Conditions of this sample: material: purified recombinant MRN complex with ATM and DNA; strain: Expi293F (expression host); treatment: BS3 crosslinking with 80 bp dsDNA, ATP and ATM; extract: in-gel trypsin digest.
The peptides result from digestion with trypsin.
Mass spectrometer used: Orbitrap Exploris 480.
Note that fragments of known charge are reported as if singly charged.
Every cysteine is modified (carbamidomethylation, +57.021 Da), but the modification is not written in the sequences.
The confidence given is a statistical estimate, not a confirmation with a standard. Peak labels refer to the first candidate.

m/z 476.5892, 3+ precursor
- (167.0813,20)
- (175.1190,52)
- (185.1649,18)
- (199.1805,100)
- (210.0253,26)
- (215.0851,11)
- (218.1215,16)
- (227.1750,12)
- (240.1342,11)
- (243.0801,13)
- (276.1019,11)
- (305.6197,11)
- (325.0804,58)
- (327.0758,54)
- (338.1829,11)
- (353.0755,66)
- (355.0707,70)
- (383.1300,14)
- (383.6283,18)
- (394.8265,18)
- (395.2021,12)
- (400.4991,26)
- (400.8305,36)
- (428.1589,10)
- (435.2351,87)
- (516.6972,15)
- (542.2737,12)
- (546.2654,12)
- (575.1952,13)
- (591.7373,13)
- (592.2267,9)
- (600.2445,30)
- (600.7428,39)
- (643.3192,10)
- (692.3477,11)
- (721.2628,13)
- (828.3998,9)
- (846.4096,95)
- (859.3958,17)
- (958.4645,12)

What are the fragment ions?
y1 175.1190
a2 185.1649
y2 338.1829
y3 395.2021
b8-NH3++ 435.2351
y4 542.2737
y5 643.3192
y7 859.3958
y8 958.4645

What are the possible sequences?
VLEKVSETFGYR
Estimated confidence: confident

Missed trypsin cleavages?
The missed-cleavage count is 1, with no cut after K4.

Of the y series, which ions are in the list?
y1, y2, y3, y4, y5, y7 and y8.

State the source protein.
Serine-protein kinase ATM (ATM, Q13315), residues 1193 to 1204.